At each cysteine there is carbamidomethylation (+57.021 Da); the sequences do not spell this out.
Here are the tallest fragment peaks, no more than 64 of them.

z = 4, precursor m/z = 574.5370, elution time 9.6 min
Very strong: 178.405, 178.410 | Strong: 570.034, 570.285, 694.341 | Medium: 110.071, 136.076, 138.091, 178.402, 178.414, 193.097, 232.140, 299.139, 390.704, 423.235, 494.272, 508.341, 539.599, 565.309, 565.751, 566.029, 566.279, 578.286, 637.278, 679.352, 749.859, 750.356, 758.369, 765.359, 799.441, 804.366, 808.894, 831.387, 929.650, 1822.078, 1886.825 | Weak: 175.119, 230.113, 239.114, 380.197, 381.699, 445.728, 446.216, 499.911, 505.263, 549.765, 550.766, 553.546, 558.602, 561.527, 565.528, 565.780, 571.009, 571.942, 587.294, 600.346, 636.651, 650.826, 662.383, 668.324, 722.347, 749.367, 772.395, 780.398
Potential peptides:
1) HTALAANTQSQQNMHTTTLAR - very high
Chemical formula: C93H155N33O33S | Theoretical neutral mass: 2294.1186 Da | Mass error: +0.1 ppm | Share of listed intensity explained: 35% | Organism: Homo sapiens
Peak labels:
110.071	immonium H
175.119	y1
239.114	b2
381.699	b8-18^2
390.704	b8^2
423.235	b4
445.728	b9-18^2
446.216	b9-17^2
494.272	b5
539.599	y14^3
565.309	b6
570.034	precursor-18^4
570.285	precursor-17^4
578.286	y10-17^2
650.826	y11^2
662.383	y6
679.352	b7
694.341	y12^2
749.367	y13-18^2
749.859	y13-17^2
750.356	y13-17^2 isotope
758.369	y13^2
780.398	b8
799.441	y7
808.894	y14^2

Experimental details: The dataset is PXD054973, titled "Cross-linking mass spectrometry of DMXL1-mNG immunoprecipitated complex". Organism: Homo sapiens. Cross-linking mass spectrometry was used to capture protein interactions within the DMXL1 complex, which relates to V-ATPase. DMXL1 tagged with mNeonGreen was affinity-purified from U2OS cells and the immune complexes were cross-linked on beads with DSSO. The sample: strain: U2OS; material: cells; genotype: DMXL1-mNeonGreen tagged; extract: anti-mNeonGreen immunoprecipitate, DSSO cross-linked peptides. Cleavage enzyme: trypsin. The peptide ions were fragmented by HCD; the mass spectrometer was Orbitrap Fusion Lumos.